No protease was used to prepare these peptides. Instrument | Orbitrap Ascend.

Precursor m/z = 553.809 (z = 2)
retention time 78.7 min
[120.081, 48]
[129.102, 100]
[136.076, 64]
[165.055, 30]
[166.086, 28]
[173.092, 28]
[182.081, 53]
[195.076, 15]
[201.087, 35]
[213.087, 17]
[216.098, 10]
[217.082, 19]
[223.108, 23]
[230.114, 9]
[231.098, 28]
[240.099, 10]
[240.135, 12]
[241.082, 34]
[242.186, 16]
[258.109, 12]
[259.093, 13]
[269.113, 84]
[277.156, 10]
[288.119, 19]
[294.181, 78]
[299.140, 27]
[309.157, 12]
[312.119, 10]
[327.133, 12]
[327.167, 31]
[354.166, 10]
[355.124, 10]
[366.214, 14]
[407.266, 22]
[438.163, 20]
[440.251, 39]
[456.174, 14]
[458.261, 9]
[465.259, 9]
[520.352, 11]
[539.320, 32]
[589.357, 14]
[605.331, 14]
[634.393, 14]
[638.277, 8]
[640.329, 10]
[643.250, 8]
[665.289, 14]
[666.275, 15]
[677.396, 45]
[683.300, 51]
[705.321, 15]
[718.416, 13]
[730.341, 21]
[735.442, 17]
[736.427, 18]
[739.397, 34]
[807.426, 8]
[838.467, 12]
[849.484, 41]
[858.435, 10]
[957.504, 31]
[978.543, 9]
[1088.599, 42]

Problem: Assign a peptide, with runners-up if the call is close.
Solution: QEIFTEKVL (confidence 0.99)

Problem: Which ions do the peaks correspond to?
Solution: y(5) = 589.357; y(6) = 736.427; y(8) = 978.543; b(2) = 258.109; y(6)-H2O = 718.416; b(2)-H2O = 240.099; b(2)-NH3 = 241.082; b(3)-NH3 = 354.166; b(6)-H2O = 730.341; b(7)-H2O = 858.435; b(8)-H2O = 957.504; a(2) = 230.114; imm(F) = 120.081
Looks chimeric with: EENTNILKF (2+, m/z 554.29): y(1) = 166.086; b(2) = 259.093; y(2) = 294.181; y(3) = 407.266; y(4) = 520.352; y(5) = 634.393; y(6) = 735.442; y(7) = 849.484